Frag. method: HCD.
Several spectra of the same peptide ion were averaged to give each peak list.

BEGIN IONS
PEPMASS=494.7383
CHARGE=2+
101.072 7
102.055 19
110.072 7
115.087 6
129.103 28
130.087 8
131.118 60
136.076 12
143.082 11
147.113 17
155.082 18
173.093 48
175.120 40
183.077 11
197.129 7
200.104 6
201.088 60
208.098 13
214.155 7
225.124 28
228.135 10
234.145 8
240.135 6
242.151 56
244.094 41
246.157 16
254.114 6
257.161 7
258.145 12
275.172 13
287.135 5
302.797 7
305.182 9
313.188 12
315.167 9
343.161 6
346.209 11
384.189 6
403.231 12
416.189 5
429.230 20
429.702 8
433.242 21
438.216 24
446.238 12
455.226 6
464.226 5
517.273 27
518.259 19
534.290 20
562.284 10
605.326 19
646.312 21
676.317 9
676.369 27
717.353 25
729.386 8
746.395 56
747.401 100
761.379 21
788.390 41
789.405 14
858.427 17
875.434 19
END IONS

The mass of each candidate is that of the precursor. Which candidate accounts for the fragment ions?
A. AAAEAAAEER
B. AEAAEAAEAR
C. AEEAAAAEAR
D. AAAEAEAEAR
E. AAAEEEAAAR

Option B. Matched b and y ions stand at 4 for A, 9 for B, 6 for C, 6 for D and 6 for E.

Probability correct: 99%
Ions assigned: {"175.120": "y1", "246.157": "y2", "446.238": "y4", "517.273": "y5", "646.312": "y6", "717.353": "y7", "788.390": "y8", "201.088": "b2", "343.161": "b4", "183.077": "b2-18", "254.114": "b3-18", "173.093": "a2", "315.167": "a4", "102.055": "imm. E", "789.405": "y8 iso1"}